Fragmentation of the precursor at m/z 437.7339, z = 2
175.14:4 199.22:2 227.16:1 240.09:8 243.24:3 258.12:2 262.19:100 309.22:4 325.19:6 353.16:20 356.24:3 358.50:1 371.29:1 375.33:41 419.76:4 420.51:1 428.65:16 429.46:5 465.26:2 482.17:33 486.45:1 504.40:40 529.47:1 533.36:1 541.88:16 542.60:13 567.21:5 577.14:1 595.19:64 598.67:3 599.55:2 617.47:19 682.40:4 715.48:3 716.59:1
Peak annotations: 175.14 (y1), 240.09 (b2-H2O), 258.12 (b2), 262.19 (y2), 309.22 (y5^2+), 353.16 (b3-H2O), 371.29 (b3), 375.33 (y3), 428.65 (parent-H2O^2+), 504.40 (y4), 617.47 (y5), 682.40 (b6-H2O)
What it could be:
1. EQIEISR [confident, 99%]
Chemical formula: C36H63N11O14 | Precursor error: -2.7 ppm | Bonds covered: 5 of 6 | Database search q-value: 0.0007 | From protein: DNA-directed RNA polymerase subunit omega (BatF92_24970, A0A0P0EZG0) | Position in protein: 71-77 | Protein's organism: Bacteroides thetaiotaomicron | Residues whose order the peaks leave open: E1-Q2

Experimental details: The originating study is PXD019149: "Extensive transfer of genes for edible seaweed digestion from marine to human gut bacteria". The sample was prepared from Bacteroides thetaiotaomicron. Experimental condition: strain: 3731. The enzyme used for digestion was trypsin. For these measurements the instrument was LTQ Orbitrap Classic and fragmentation was done by CID. Low-resolution MS/MS; allow 0.5 m/z on fragment masses.